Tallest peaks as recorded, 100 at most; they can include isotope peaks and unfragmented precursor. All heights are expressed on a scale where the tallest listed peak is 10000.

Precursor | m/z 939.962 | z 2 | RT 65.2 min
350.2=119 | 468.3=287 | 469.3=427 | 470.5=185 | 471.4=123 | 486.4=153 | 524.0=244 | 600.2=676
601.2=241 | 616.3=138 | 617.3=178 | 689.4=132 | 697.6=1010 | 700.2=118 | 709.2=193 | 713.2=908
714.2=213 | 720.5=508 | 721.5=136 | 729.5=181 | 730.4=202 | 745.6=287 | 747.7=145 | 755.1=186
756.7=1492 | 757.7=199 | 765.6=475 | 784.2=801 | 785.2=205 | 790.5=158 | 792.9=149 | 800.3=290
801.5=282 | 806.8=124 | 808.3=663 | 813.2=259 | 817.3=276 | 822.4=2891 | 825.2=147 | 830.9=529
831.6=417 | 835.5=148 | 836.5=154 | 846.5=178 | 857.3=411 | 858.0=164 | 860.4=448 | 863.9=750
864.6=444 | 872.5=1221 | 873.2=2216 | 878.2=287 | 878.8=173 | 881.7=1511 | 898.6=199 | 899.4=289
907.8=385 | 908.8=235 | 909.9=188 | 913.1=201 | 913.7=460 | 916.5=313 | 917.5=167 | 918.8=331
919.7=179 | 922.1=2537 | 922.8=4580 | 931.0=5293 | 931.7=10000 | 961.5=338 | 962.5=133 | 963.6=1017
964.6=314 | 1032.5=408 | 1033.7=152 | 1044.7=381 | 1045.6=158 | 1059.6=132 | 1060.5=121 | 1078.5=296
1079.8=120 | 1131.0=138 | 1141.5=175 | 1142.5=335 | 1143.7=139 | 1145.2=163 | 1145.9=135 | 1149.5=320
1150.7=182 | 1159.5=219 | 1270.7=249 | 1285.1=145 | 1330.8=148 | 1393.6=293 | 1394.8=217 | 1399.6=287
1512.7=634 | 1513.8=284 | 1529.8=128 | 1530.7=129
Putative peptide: QIEDMLADKDKEIMTV (99%)
Mods: none
Calculated monoisotopic mass: 1877.9115 Da
Bonds covered: 7 of 15
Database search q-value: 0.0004
Protein's organism: Bacteroides thetaiotaomicron
Precursor neutral mass: 1877.909 Da
Ions assigned: 468.3 b4-H2O+, 469.3 b4-NH3+, 600.2 b5-NH3+, 601.2 b5-NH3+ isotope, 697.6 y12++, 713.2 b6-NH3+, 714.2 b6-NH3+ isotope, 720.5 y6+, 721.5 y6+ isotope, 730.4 b6+, 784.2 b7-NH3+, 785.2 b7-NH3+ isotope, 822.4 b14-NH3++ or b14-H2O++, 872.5 b15-H2O++, 881.7 b15++, 899.4 b8-NH3+, 916.5 b8+, 917.5 b8+ isotope, 931.0 p-H2O++, 963.6 y8+, 964.6 y8+ isotope, 1044.7 b9+, 1045.6 b9+ isotope, 1078.5 y9+, 1142.5 b10-NH3+, 1143.7 b10-NH3+ isotope, 1149.5 y10+, 1159.5 b10+, 1270.7 b11-NH3+, 1393.6 y12+, 1394.8 y12+ isotope, 1399.6 b12-NH3+, 1512.7 b13-NH3+, 1513.8 b13-NH3+ isotope

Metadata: The sample derives from Bacteroides thetaiotaomicron. Experimental condition: strain: 3731. Proteolytic enzyme: trypsin. The spectra come from LTQ Orbitrap Classic, and fragmentation was by CID. The fragment scans are low resolution (about ±0.5 m/z).